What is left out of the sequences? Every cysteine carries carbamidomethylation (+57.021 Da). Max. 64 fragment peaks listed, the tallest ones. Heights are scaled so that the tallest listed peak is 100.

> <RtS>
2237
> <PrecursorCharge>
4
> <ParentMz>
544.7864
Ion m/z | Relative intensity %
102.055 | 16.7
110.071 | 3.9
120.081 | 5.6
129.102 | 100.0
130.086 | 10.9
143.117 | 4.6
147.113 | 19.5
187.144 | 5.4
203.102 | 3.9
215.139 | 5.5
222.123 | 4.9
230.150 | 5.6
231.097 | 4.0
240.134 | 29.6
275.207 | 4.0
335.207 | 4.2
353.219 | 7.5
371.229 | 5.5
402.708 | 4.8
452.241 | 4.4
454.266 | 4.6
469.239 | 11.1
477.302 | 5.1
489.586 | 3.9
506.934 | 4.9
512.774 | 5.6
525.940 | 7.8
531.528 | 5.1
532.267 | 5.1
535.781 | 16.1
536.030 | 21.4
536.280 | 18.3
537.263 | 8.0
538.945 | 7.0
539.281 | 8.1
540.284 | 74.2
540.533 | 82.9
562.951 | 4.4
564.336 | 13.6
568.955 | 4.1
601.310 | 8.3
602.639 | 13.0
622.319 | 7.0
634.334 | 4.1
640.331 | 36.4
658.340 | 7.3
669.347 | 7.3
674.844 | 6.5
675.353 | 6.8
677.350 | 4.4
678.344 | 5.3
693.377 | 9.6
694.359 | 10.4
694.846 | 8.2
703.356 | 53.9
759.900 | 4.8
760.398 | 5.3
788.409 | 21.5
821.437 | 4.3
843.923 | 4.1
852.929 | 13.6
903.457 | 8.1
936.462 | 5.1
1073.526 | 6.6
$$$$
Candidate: EKLTEGLGFKHDQESTTKK
Est. probability: 99%
Modified residues: none | Precursor mass error: -0.3 ppm | Backbone bonds with an ion: 15 of 18 | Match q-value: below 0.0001 | Residues whose order the peaks leave open: E1-K2, F9-K10
Identified fragments: 102.055 a1; 110.071 imm. H; 120.081 imm. F; 129.102 y1-18; 130.086 y1-17; 147.113 y1; 187.144 internal-LT-28; 203.102 internal-TT; 215.139 internal-LT; 230.150 a2; 231.097 internal-TE; 240.134 b2-18; 275.207 y2; 353.219 b3-18; 371.229 b3; 402.708 y7-17^2; 454.266 b4-18; 469.239 y12^3; 477.302 y4; 506.934 y13^3; 525.940 y14^3; 537.263 y9^2; 540.284 parent-18^4; 540.533 parent-17^4; 564.336 y5; 568.955 y15^3; 601.310 b5; 602.639 y16^3; 640.331 y17^3; 658.340 b6; 669.347 b12-18^2; 674.844 y11^2; 677.350 b18^3; 678.344 b12^2; 693.377 y6; 694.359 y12-18^2; 694.846 y12-17^2; 703.356 y12^2; 759.900 y13^2; 760.398 y13^2 13C; 788.409 y14^2; 821.437 y7; 843.923 y15-18^2; 852.929 y15^2; 903.457 y16^2; 936.462 y8; 1073.526 y9

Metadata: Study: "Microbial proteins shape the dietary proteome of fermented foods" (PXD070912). Metaproteomic survey of 17 fermented foods, each analysed in triplicate, to measure how much microbial protein contributes to the food proteome. This subset holds three tempeh runs. Experimental condition: material: tempeh; extract: SDS lysate, S-Trap tryptic peptides. Proteins were digested with trypsin. Fragmentation was carried out by HCD, with Orbitrap Exploris 480 as the instrument.